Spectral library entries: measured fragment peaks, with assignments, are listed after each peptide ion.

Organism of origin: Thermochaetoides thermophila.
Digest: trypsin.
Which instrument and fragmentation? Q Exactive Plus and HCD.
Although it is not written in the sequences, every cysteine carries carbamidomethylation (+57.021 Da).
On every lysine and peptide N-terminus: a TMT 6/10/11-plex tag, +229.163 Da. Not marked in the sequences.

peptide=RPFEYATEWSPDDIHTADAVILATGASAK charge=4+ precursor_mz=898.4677
110.0710; 92 = Imm-H
159.0760; 37 = internal-TG
159.0911; 46 = Imm-W
173.4717; 27
230.1698; 99 = whole tag
248.1803; 35
376.2748; 275 = y(1)
386.2691; 27 = b(1)
447.3119; 271 = y(2)
534.3439; 442 = y(3)
547.7952; 39 = b(7)²⁺
605.3812; 253 = y(4)
609.2973; 31
612.3156; 175 = b(8)²⁺
661.4011; 27
662.4026; 643 = y(5)
691.3573; 29
691.9999; 113 = b(15)³⁺
705.3547; 128 = b(9)²⁺
708.3669; 36
711.0082; 32
719.6793; 73
725.6820; 146 = b(16)³⁺
743.3577; 77
745.4399; 29 = y(6)-H2O
748.8713; 214 = b(10)²⁺
763.4503; 539 = y(6)
781.6990; 81
787.3714; 52
787.7036; 687 = b(18)³⁺
796.7116; 32
802.0495; 64
805.3793; 107
811.0468; 51
811.3827; 999 = b(19)³⁺
816.4772; 91 = y(7)-H2O
821.4490; 30
829.0679; 33
834.4875; 447 = y(7)
835.0739; 153
838.4025; 76
844.4051; 551 = b(20)³⁺
854.9119; 57 = b(12)²⁺
873.1015; 27
882.1006; 153 = b(21)³⁺
883.8480; 31
892.5060; 33
912.4249; 474 = b(13)²⁺
929.5613; 53 = y(8)-H2O
936.4019; 30
947.5715; 233 = y(8)
968.9660; 209 = b(14)²⁺
1035.4727; 37
1037.4961; 96 = b(15)²⁺
1060.6558; 113 = y(9)
1088.0216; 30 = b(16)²⁺
1123.5380; 33 = b(17)²⁺
1181.0520; 167 = b(18)²⁺
1216.5702; 261 = b(19)²⁺
1223.6235; 67 = b(8)
1252.1077; 51
1257.0972; 27 = b(20)-H2O²⁺
1266.1050; 306 = b(20)²⁺
1322.6475; 134 = b(21)²⁺
Reliability: firm

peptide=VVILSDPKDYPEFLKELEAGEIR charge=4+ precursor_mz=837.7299
136.0754; 20 = Imm-Y
149.5578; 30
159.0914; 14
173.4689; 14
175.1187; 49 = y(1)
230.1697; 82 = whole tag
248.1803; 13
288.2022; 113 = y(2)
301.2429; 19 = a(1)
329.2377; 53 = b(1)
376.2748; 33
392.1705; 38
428.3061; 51 = b(2)
541.3903; 57 = b(3)
545.3033; 33 = y(5)
570.3444; 29 = internal-DPK
606.7985; 17
654.4741; 39 = b(4)
659.4080; 27
660.3337; 65
670.3981; 13
685.3893; 16
713.4382; 70 = b(9)²⁺
734.3251; 16
741.4342; 21
741.5071; 14 = b(5)
767.4453; 28 = y(11)²⁺
787.4304; 23 = y(7)
794.9703; 21 = b(10)²⁺
822.7274; 15
825.4664; 14
831.1316; 98
831.4651; 999 = y(17)³⁺
833.2328; 15 = p-H2O⁴⁺
833.4833; 18 = p-H2O⁴⁺ 13C
833.7322; 22 = p-H2O⁴⁺ 13C2
853.4787; 18
854.4993; 25 = b(16)³⁺
855.5310; 23
856.5323; 458 = b(6)
880.4919; 37 = y(13)²⁺
899.1522; 14
908.0209; 13 = b(12)²⁺
935.2081; 24 = b(18)³⁺
962.0237; 88 = y(14)²⁺
974.2058; 18 = y(21)³⁺
974.5458; 44 = y(21)³⁺ 13C
977.8922; 15 = b(20)³⁺
1007.2295; 34 = y(22)³⁺
1019.5378; 14 = y(15)²⁺
1020.5648; 16
1020.9086; 74 = b(21)³⁺
1040.2512; 23
1058.5966; 17 = b(22)³⁺
1059.6163; 21
1060.0203; 27
1060.5074; 17
1064.2656; 62
1103.0948; 49
1161.1263; 14
1168.1340; 29
1169.6357; 73
1177.0560; 23
1190.6100; 21
Reliability: firm

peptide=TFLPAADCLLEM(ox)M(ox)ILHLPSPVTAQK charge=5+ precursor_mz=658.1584
110.0707; 49 = Imm-H
120.0800; 64 = Imm-F
133.0427; 111 = Imm-C(cam)
133.0601; 48
136.0752; 93
145.0963; 63 = internal-TA-CO
149.5358; 57
149.5420; 79
149.5486; 78
149.5551; 273
149.5625; 108
149.5685; 107
149.5750; 67
159.0911; 110
169.0964; 60 = internal-PA
169.1330; 107 = internal-PV-CO
173.0912; 56 = internal-TA
173.4619; 49
173.4716; 67
197.1279; 64 = internal-PV
230.1698; 152 = whole tag
243.6650; 67
244.1555; 83 = y(2)-NH3²⁺
246.1260; 64
251.1492; 56 = internal-LH
252.6705; 80 = y(2)²⁺
276.0642; 66 = internal-DC
280.1642; 89
344.7143; 133
347.0999; 55 = internal-ADC
355.1598; 164 = internal-PAAD
376.2744; 695 = y(1)
380.2332; 108
415.7507; 60
478.2842; 266 = b(2)
487.3065; 170 = y(2)-NH3
489.3592; 64
504.3329; 624 = y(2)
557.3510; 50
563.3741; 56 = a(3)
575.3699; 349 = y(3)
577.3471; 71
590.3679; 49
591.3690; 999 = b(3)
676.4178; 443 = y(4)
690.4334; 50
701.4380; 102
759.4595; 385 = b(5)
826.4526; 67
830.5018; 158 = b(6)
836.4293; 47
900.4263; 86
945.5228; 227 = b(7)
967.0621; 118
967.5642; 207
989.5104; 59
1013.5181; 68
1014.5417; 183
1056.6216; 142 = y(8)
1060.0393; 51
1105.5511; 112 = b(8)
1197.5956; 53
1199.6007; 49
1218.6389; 65 = b(9)
Reliability: firm

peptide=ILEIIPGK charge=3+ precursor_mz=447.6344
155.0813; 11 = internal-PG
230.1699; 98 = whole tag
265.1772; 17
265.6782; 411 = y(3)²⁺
315.2588; 44 = a(1)
343.2536; 104 = b(1)
373.2218; 13
376.2750; 140 = y(1)
428.3434; 10 = a(2)
432.2941; 22
433.2966; 517 = y(2)
456.3377; 125 = b(2)
529.3472; 35
530.3495; 798 = y(3)
557.3854; 83 = a(3)
584.3782; 43
585.3804; 999 = b(3)
670.4702; 84 = a(4)
697.4650; 23
698.4647; 460 = b(4)
783.5545; 10 = a(5)
811.5494; 44 = b(5)
Reliability: firm

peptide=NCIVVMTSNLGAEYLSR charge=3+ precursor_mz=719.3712
104.0523; 47 = Imm-M
110.0709; 92
173.4616; 54
173.4711; 110
175.1185; 99 = y(1)
230.1694; 213 = whole tag
233.0944; 51 = internal-MT
248.1799; 403
258.1072; 39 = internal-GAE
262.1504; 58 = y(2)
295.1685; 134
301.2421; 73
309.1670; 124
314.1336; 170
329.2373; 146
358.7011; 137
375.2341; 39 = y(3)
376.2743; 254
408.2344; 129
413.2025; 104
476.3061; 56
491.3015; 66
504.2426; 240 = b(2)
526.2842; 73
538.2971; 125 = y(4)
563.3381; 86
589.3306; 64 = a(3)
617.3263; 422 = b(3)
634.8566; 53
662.4084; 82
667.3400; 115 = y(5)
677.3820; 117
681.8594; 45
716.3945; 999 = b(4)
738.3765; 170 = y(6)
761.4755; 129
776.4242; 382
777.4474; 39
787.4662; 50 = a(5)
789.4647; 40
795.3978; 889 = y(7)
815.4630; 802 = b(5)
825.9590; 57
908.4810; 213 = y(8)
946.5032; 243 = b(6)
948.4930; 45
962.5533; 65
1017.5118; 49
1019.5137; 89
1020.9971; 81
1022.5235; 174 = y(9)
1062.5798; 137
1077.5377; 59
1092.5354; 95 = y(10)-NH3
1109.5687; 145
1155.6250; 58
1193.5835; 92 = y(11)-NH3
1210.6014; 179 = y(11)
1279.7296; 52
1280.7161; 106
1282.7401; 102
1283.7303; 165
1324.6270; 38 = y(12)-NH3
1341.6418; 84 = y(12)
Reliability: firm

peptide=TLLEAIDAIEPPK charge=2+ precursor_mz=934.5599
103.8392; 19
103.8437; 11
103.8950; 18
173.1494; 15
173.4694; 39
230.1696; 128 = whole tag
287.1902; 10
300.1549; 14 = internal-AID
303.2219; 22 = a(1)
331.2169; 99 = b(1)
375.2725; 13
376.2746; 261 = y(1)
412.2549; 11
413.2524; 19
415.2643; 14
416.2618; 17
416.3059; 30 = a(2)
426.2895; 11 = b(2)-H2O
435.7785; 14
444.3007; 151 = b(2)
473.3273; 140 = y(2)
529.3893; 24 = a(3)
552.3702; 29 = y(3)-H2O
557.3848; 155 = b(3)
569.3776; 44
570.3799; 999 = y(3)
658.4341; 34 = a(4)
681.4118; 96 = y(4)-H2O
685.4271; 11
686.4273; 277 = b(4)
699.4224; 140 = y(4)
729.4717; 20 = a(5)
756.4643; 13
757.4644; 288 = b(5)
812.5065; 46 = y(5)
842.5541; 25 = a(6)
870.5486; 152 = b(6)
883.5438; 118 = y(6)
912.5487; 12
925.5536; 78 = p-H2O²⁺
980.5549; 11 = y(7)-H2O
984.5739; 16
985.5750; 354 = b(7)
998.5711; 99 = y(7)
1028.6167; 12 = a(8)
1056.6122; 272 = b(8)
1111.6536; 51 = y(8)
1141.7001; 19 = a(9)
1169.6956; 176 = b(9)
1182.6917; 44 = y(9)
1270.7449; 15 = a(10)
1280.7321; 14 = b(10)-H2O
1297.7373; 12
1298.7383; 291 = b(10)
1311.7341; 41 = y(10)
1424.8156; 22 = y(11)
1710.9883; 15
1713.9911; 17
Reliability: firm